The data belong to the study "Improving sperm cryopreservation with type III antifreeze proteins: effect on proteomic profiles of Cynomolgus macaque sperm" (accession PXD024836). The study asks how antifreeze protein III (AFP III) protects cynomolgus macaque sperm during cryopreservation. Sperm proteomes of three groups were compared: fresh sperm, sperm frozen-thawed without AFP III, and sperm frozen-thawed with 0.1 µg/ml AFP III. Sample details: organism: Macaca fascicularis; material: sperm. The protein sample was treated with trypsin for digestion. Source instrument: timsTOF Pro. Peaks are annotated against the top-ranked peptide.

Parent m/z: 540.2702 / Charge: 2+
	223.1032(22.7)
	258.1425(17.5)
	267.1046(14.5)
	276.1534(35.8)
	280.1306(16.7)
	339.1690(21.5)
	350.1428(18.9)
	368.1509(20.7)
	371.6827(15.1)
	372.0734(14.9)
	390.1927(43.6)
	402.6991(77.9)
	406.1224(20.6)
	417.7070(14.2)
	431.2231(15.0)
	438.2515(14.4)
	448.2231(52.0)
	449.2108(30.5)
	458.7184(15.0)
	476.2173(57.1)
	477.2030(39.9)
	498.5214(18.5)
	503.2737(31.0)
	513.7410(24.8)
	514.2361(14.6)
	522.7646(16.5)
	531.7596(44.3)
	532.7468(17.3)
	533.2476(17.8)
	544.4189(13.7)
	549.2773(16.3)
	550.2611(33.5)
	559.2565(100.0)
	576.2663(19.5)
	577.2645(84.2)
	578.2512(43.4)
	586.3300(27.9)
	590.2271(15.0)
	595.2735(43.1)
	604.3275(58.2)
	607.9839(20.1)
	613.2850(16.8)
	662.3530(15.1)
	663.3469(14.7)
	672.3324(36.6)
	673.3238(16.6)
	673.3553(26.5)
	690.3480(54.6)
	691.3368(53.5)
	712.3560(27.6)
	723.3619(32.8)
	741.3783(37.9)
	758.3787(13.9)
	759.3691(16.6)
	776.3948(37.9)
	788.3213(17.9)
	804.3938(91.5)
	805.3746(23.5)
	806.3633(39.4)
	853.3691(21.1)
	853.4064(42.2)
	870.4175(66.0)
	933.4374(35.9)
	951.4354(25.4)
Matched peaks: no assignments
Leading candidate: no reliable match
Neutral mass: 1078.526 Da